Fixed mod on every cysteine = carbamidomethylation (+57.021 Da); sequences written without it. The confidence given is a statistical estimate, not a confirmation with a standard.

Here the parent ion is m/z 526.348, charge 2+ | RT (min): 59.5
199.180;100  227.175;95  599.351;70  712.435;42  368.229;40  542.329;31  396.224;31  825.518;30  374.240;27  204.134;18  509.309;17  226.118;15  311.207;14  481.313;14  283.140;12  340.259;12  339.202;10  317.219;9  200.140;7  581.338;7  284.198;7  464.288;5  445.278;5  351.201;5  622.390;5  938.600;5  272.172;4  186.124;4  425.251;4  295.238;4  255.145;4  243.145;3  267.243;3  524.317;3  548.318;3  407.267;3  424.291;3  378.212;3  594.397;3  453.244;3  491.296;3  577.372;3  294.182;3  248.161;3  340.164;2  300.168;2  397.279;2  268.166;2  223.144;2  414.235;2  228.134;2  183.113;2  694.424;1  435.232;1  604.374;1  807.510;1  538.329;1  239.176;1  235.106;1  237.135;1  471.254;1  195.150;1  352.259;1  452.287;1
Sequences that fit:
- ILLLGPAGIGK [0.99]
Modifications: none; Chemical formula: C50H90N12O12; Calculated monoisotopic mass: 1050.6801 Da; Matched intensity: 73%; Bonds covered: 9 of 10; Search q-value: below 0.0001; Protein: Cilia- and flagella-associated protein 206 (LMXM_36_6030, E9AU38); Location: 397-407; Measured neutral mass: 1050.681 Da; Stretches of unproven order: G10-K11
Fragment assignments: 204.134: y2+ | 317.219: y3+ | 374.240: y4+ | 445.278: y5+ | 223.144: y5++ | 542.329: y6+ | 599.351: y7+ | 712.435: y8+ | 825.518: y9+ | 938.600: y10+ | 227.175: b2+ | 340.259: b3+ | 186.124: y2-H2O+ | 199.180: a2+ | 226.118: internal-GPA | 228.134: internal-GIG | 268.166: internal-LGP | 283.140: internal-GPAG | 284.198: internal-LLG | 339.202: internal-LGPA | 396.224: internal-PAGIG | 397.279: internal-LLLG

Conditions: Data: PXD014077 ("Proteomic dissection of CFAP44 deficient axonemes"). Sample organism: Leishmania mexicana MHOM/GT/2001/U1103. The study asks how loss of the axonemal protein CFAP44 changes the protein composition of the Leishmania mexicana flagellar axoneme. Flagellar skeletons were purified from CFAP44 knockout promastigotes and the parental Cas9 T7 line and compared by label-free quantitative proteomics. Sample conditions: strain: MHOM/GT/2001/U1103 Cas9 T7; material: flagellar skeletons (axonemes) of promastigotes; genotype: parental (Cas9 T7); extract: detergent- and salt-insoluble flagellar skeleton fraction. Protein digestion was performed with trypsin. Acquisition details: instrument Q Exactive, fragmentation HCD.